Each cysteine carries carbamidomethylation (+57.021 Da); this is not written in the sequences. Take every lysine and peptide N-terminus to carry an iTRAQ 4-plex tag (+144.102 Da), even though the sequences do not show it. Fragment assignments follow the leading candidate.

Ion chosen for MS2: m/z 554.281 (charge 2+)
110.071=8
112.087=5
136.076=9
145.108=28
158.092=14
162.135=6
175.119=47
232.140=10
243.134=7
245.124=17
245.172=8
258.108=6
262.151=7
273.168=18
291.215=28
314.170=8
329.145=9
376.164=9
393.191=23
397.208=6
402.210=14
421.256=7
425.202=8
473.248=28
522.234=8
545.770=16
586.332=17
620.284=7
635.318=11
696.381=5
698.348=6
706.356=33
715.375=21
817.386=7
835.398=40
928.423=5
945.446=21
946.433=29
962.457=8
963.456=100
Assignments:
- y1 +R, 175.119
- y2 +S, 262.151
- y3 +M, 393.191
- y4 +E, 522.234
- y5 +L, 635.318
- y6 +A, 706.356
- y7 +E, 835.398
- b1 +Q, 273.168
- b2 +E, 402.210
- b3 +A, 473.248
- b4 +L, 586.332
- b5 +E, 715.375
- y1-NH3, 158.092
- y2-NH3, 245.124
- y3-NH3, 376.164
- y7-H2O, 817.386
- b5-NH3, 698.348
- a1, 245.172
- precursor-NH3²⁺, 545.770
- int. LE, 243.134
- int. EAL, 314.170
- immonium R-NH3, 112.087
- whole tag, 145.108
Candidate sequences:
1) QEALEMSR	0.99
Chemical formula: C42[13C]3H78N13[15N]O16S; Matched intensity: 59%; Bonds covered: 7 of 7; Protein match: Mitochondrial disaggregase (Clpb, Q60649); Location: 481-488; Protein's organism: Mus musculus; Observed mass: 1106.547 Da; Stretches of unproven order: none

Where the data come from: Sampled organism(s): Mus musculus. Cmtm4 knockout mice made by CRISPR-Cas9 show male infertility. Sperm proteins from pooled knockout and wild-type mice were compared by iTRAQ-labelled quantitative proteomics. Conditions of this sample: material: sperm; itraq mix: Cmtm4 knockout and wild type. The proteins had been digested by trypsin. Instrument for these spectra: Q Exactive.